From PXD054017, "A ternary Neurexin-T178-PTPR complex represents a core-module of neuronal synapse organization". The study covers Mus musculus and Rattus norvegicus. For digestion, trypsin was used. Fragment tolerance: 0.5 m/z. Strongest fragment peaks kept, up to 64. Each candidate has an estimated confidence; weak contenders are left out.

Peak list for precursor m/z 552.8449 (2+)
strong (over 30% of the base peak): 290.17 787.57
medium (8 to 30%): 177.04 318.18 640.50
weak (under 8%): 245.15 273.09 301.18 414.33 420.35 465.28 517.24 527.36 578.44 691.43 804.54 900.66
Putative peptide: [+57.0215]-FLFILLGPK
Confidence: medium, 80%
Runners-up: -
Ion assignments: 787.57 (y7), 290.17 (a2), 640.50 (y6), 318.18 (b2), 177.04 (a1), 527.36 (y5), 301.18 (y3), 465.28 (b3), 900.66 (y8), 414.33 (y4), 691.43 (b5), 578.44 (b4), 804.54 (b6)